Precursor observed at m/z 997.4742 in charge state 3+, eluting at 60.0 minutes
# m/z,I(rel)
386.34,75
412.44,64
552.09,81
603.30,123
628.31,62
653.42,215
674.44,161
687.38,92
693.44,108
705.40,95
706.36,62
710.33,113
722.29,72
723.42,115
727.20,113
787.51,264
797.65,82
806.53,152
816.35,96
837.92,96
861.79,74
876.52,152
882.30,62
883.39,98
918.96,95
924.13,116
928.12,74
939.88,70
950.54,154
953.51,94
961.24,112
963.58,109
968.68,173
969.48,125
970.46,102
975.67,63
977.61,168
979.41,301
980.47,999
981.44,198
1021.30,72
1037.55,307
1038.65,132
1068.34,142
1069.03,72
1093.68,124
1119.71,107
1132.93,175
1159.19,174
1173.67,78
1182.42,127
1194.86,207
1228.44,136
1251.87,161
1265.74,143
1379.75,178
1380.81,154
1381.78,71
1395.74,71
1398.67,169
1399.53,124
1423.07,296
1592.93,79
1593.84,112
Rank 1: NVNNDAVQNSGDGLNVQDVSYIANENVK (99%)
Error: -0.2 ppm | Intensity explained: 47% | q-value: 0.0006 | From protein: Serine protease Do (SAMN02745229_03004, A0A1M6AQZ5) | Protein positions: 9-36 | Residues whose order the peaks leave open: N1-A6, Q8-G11, G13-L14, N15-V16, Q17-D18, E25-V27
Ions assigned: y5 603.30 | b6 628.31 | y6 674.44 | b7-NH3 710.33 | y7 787.51 | b16++ 806.53 | y16++ 882.30 | b18-H2O++ 918.96 | b18++ 928.12 | y17++ 939.88 | y8 950.54 | b19++ 977.61 | b20++ 1021.30 | y9 1037.55 | y9 13C 1038.65 | b21-H2O++ 1093.68 | y10-NH3 1119.71 | y21++ 1132.93 | b22++ 1159.19 | y22++ 1182.42 | b23++ 1194.86 | b12 1228.44 | b24++ 1251.87 | y12 1379.75 | y12 13C 1380.81 | b14 1398.67 | b14 13C 1399.53 | b27++ 1423.07 | y14 1592.93

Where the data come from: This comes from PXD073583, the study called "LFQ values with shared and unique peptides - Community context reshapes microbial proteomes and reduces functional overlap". Sample conditions: medium: YCFA medium. The protein sample was treated with trypsin for digestion. Note that fragmentation was by CID. Fragments were measured at unit resolution, so match them within 0.5 m/z.